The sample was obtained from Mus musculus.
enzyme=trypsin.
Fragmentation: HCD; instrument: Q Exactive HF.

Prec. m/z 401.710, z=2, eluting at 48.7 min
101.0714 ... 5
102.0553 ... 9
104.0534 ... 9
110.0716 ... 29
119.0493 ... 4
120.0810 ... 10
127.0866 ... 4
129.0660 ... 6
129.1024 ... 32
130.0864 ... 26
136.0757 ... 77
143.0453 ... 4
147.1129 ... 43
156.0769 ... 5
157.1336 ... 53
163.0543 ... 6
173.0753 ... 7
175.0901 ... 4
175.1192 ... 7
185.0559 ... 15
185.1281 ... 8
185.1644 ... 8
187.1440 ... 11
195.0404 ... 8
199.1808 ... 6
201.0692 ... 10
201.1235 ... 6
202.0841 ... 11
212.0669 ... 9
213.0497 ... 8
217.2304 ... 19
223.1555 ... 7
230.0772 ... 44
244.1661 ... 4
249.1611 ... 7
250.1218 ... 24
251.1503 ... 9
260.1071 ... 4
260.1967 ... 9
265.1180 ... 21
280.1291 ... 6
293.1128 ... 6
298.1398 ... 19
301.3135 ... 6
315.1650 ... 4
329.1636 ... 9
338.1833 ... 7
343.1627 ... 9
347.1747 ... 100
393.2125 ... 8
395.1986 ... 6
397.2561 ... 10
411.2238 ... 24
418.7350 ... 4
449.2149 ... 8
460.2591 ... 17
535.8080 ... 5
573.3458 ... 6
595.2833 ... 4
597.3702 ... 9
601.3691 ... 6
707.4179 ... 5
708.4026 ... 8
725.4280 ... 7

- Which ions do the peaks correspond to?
  347.1747 (y(3)), 230.0772 (b(2)), 147.1129 (y(1)), 129.1024 (y(1)-18), 130.0864 (y(1)-17), 250.1218 (y(2)), 460.2591 (y(4)), 202.0841 (a(2)), 212.0669 (b(2)-18), 329.1636 (y(3)-18), 343.1627 (b(3)), 213.0497 (b(2)-17), 573.3458 (y(5)), 315.1650 (a(3))

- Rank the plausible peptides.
  DNLIPCK
Estimated probability: 0.99

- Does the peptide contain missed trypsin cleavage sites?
  Count: 0.

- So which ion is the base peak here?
  The peak at m/z 347.1747 is y(3): the last 3 residues (PCK), charge 1+.

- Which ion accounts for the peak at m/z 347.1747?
  The peak at m/z 347.1747 is the ion y(3), which here means the last 3 residues (PCK), charge 1+.